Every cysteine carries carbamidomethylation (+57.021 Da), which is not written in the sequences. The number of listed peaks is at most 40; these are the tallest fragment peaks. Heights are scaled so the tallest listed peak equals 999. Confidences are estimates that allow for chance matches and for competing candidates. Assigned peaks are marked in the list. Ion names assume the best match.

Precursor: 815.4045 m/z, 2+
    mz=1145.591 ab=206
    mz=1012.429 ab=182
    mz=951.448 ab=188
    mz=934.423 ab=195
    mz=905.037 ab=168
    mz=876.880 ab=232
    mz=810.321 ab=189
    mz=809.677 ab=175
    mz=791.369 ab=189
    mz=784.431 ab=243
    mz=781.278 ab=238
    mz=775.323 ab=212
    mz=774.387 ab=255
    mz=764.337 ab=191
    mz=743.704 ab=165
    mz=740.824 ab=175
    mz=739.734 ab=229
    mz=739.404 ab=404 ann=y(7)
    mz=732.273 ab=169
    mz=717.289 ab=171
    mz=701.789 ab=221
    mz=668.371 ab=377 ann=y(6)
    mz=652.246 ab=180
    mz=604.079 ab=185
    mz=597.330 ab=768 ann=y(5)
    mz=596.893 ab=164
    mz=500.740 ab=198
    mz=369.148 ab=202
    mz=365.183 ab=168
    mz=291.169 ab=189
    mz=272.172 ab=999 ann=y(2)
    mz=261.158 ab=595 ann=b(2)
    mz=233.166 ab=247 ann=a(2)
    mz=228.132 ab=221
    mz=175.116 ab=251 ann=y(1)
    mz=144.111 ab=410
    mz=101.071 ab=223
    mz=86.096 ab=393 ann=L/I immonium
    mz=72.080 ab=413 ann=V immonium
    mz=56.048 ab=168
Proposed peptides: {"FLGTEDEVAAPLDPR": "fairly high"}
Modifications: none
Molecular formula: C72H112N18O25
Monoisotopic mass: 1628.8046 Da
Precursor mass error: -6.2 ppm
Intensity explained: 41%
Bonds covered: 6 of 14
From protein: GCN5 family acetyltransferase (HFX_6045, I3RAB2)
Location: 163-177

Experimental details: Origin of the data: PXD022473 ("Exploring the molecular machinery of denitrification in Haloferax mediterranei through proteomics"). The sample was prepared from Haloferax mediterranei ATCC 33500. The sample: strain: R-4 (ATCC 33500); material: membrane fraction (detergent micelles); genotype: wild type; treatment: anaerobic with 50 mM nitrate (denitrifying); time: 6 days anaerobic incubation; medium: 20% salt water with 0.5% yeast extract; extract: Triton X-100 solubilised membrane proteins; method: reversed-phase peptide LC, positive ESI QTOF, Auto MS/MS. Enzyme: trypsin. Fragmentation was carried out by CID.